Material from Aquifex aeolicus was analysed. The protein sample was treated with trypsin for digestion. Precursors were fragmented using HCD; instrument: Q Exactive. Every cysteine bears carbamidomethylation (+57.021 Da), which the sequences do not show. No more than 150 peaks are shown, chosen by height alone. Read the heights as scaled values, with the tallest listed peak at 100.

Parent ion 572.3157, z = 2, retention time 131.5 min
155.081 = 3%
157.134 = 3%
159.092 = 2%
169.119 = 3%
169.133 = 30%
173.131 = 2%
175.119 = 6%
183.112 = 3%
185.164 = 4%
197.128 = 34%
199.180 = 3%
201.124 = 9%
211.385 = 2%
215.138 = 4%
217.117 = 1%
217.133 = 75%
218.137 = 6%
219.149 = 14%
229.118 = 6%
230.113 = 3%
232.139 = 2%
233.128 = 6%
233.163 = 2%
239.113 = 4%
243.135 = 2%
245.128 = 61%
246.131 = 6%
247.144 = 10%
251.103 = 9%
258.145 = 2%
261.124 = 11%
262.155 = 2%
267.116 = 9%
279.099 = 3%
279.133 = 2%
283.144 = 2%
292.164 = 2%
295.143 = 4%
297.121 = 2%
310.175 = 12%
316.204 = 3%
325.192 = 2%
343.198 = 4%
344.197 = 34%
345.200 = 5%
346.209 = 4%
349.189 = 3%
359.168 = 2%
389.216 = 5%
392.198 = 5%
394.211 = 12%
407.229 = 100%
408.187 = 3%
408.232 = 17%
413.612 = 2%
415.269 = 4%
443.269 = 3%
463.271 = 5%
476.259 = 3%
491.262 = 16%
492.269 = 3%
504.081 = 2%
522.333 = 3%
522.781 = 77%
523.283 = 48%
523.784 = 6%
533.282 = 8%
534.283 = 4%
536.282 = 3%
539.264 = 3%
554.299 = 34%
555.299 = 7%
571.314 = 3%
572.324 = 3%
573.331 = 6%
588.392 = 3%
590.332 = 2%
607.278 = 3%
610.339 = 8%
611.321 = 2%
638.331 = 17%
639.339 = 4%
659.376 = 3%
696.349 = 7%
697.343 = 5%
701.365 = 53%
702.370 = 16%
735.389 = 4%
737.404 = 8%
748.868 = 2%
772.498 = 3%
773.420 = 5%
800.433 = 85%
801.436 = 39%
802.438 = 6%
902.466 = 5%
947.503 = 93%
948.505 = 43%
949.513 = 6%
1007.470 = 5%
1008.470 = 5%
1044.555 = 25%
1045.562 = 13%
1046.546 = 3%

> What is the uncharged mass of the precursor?
From (m/z − 1.00728) × 2 we get 1142.617 Da.

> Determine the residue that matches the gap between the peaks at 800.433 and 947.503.
Gap 147.070: phenylalanine (F), residue mass 147.068.

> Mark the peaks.
- y3, 407.23
- y7, 947.50
- y6, 800.43
- y8++, 522.78
- int(PF-CO), 217.13
- int(PF), 245.13
- y5, 701.37
- y8++ iso1, 523.28
- y7 iso1, 948.51
- y6 iso1, 801.44
- y4, 554.30
- b3, 344.20
- b2, 197.13
- a2, 169.13
- y8, 1044.56
- y3 iso1, 408.23
- int(PFVFF), 638.33
- y5 iso1, 702.37
- int(PFVF), 491.26
- int(FV-CO), 219.15
- y8 iso1, 1045.56
- int(FVF), 394.21
- y2, 310.18
- int(PY), 261.12
- int(FV), 247.14
- b6, 737.40
- y4 iso1, 555.30
- int(PF-CO) iso1, 218.14
- int(PY-CO), 233.13
- int(PF) iso1, 246.13
- y7 iso2, 949.51
- y8++ iso2, 523.78
- y6 iso2, 802.44
- b3 iso1, 345.20
- y3-H2O, 389.22
- int(FFP), 392.20
- int(PFVFFP), 735.39
- int(PFVFF) iso1, 639.34
- int(FF), 295.14
- a4, 415.27
- a3, 316.20
- b4, 443.27
- int(PFVF) iso1, 492.27
- b5, 590.33
- y2-H2O, 292.16

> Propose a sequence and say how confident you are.
VPFVFFPYK
Posterior probability: 0.99
Other candidates: none

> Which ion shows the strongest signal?
It is y3 at m/z 407.229: the last 3 residues (PYK), charge 1+.

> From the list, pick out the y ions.
y2, y3, y4, y5, y6, y7 and y8.